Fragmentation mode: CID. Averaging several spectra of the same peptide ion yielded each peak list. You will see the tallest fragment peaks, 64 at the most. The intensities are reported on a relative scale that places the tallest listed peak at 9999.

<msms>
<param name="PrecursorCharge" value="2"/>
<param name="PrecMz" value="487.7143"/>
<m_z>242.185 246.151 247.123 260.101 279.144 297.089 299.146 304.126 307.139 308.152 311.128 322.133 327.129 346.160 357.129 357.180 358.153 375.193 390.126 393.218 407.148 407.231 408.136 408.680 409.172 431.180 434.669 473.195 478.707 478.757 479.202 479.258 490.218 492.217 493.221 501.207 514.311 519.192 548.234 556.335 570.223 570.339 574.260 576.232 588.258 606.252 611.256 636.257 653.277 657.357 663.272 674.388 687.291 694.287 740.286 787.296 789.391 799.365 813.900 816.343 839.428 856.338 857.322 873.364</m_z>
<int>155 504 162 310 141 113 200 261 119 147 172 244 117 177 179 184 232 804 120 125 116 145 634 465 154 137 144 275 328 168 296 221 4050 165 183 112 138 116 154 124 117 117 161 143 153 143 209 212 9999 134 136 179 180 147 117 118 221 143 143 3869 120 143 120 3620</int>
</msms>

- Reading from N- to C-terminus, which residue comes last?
  Arginine, i.e. R.

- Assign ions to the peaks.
  246.151 [y2+] | 375.193 [y3+] | 490.218 [y4+] | 653.277 [y5+] | 816.343 [y6+] | 408.680 [y6++] | 873.364 [y7+] | 322.133 [b3+] | 357.180 [y3-H2O+] | 473.195 [y4-NH3+] | 636.257 [y5-NH3+] | 856.338 [y7-NH3+] | 304.126 [b3-H2O+] | 478.707 [p-H2O++] | 479.202 [p-NH3++] | 327.129 [int(YY)] | 390.126 [int(YDE-H2O)] | 408.136 [int(YDE)]

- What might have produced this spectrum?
  TGYYDEAR
Probability: 99%
Alternative assignments: none found

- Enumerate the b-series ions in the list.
  b3.

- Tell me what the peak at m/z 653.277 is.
  m/z: 653.277 | Ion: y5+ | Description: the last 5 residues (YDEAR), charge 1+

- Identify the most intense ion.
  m/z 653.277: y5+, the last 5 residues (YDEAR), charge 1+.